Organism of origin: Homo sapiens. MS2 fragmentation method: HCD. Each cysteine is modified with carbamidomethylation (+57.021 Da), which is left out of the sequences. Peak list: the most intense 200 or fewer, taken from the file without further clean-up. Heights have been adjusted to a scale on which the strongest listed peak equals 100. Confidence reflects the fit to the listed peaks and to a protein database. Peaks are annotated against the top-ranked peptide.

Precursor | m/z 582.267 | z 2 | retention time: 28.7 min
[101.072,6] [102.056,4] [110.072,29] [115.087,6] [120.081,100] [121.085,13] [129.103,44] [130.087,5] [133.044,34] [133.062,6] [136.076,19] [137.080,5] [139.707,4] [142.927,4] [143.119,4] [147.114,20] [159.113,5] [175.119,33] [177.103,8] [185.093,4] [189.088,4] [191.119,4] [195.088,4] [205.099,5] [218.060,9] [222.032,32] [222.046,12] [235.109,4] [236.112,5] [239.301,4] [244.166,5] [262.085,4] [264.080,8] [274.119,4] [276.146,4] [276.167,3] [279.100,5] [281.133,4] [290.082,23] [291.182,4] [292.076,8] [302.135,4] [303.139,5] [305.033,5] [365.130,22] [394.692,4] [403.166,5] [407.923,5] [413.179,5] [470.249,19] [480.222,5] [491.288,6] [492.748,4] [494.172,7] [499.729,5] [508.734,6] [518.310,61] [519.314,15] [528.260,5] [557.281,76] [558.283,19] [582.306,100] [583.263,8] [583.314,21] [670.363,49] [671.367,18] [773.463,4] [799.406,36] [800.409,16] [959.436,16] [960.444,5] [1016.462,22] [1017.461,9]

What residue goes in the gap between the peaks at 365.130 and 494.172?
Observed difference: 129.042. Matching residue: glutamate (E). Residue mass: 129.043.

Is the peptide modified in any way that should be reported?
No, there is none to report.

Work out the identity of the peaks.
175.119 [y1 +R], 276.167 [y2 +T], 470.249 [y4 +GH], 557.281 [y5 +S], 670.363 [y6 +L], 799.406 [y7 +E], 959.436 [y8 +C], 480.222 [y8^2+], 1016.462 [y9 +G], 508.734 [y9^2+], 205.099 [b2 +FG], 365.130 [b3 +C], 494.172 [b4 +E], 499.729 [y9-H2O^2+], 177.103 [a2], 195.088 [internal GH], 218.060 [internal GC], 262.085 [internal CE-CO], 290.082 [internal CE], 403.166 [internal CEL], 102.056 [immonium E], 110.072 [immonium H], 120.081 [immonium F], 133.044 [immonium C(cam)], 121.085 [immonium F isotope], 558.283 [y5 isotope], 671.367 [y6 isotope], 800.409 [y7 isotope], 960.444 [y8 isotope], 1017.461 [y9 isotope]

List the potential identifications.
FGCELSGHTR - 0.99